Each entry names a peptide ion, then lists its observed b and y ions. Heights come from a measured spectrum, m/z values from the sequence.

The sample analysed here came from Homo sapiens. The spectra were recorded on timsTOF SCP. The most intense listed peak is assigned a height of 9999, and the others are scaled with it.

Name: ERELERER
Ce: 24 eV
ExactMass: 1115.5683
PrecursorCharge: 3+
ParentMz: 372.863
mz: [286.151,295.156,351.698,407.214,415.194,416.220,471.736,528.278,657.320]
int: [5180,4819,9999,4458,5722,7226,8495,5419,6142]
ion: ["b2","y4 2+","y5 2+","b6 2+","b3","y6 2+","b7 2+","b4","b5"]

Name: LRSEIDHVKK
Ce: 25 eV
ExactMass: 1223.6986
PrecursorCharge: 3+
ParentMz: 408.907
mz: [243.637,275.208,357.224,357.693,374.276,426.222,486.267,511.335,626.362,714.378,739.446,851.437,950.505]
int: [6625,1841,4541,6933,5278,9999,3742,4416,5092,6074,4968,5703,3066]
ion: ["b4 2+","y2","b3","b6 2+","y3","b7 2+","b4","y4","y5","b6","y6","b7","b8"]

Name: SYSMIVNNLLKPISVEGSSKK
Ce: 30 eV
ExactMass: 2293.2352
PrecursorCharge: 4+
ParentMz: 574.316
mz: [251.103,338.135,449.272,506.293,582.259,635.336,807.465,856.999,1031.573]
int: [2890,4819,5541,7045,9999,6987,8432,4035,4458]
ion: ["b2","b3","y4","y5","b5","y6","y15 2+","y16 2+","y10"]

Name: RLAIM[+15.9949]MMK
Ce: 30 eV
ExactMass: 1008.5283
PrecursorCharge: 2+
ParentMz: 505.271
mz: [278.153,341.230,409.194,454.314,556.229,601.349,669.313,732.390,863.430]
int: [7021,3669,4575,9999,3403,3191,4892,4892,4309]
ion: ["y2","b3","y3","b4","y4","b5","y5","b6","b7"]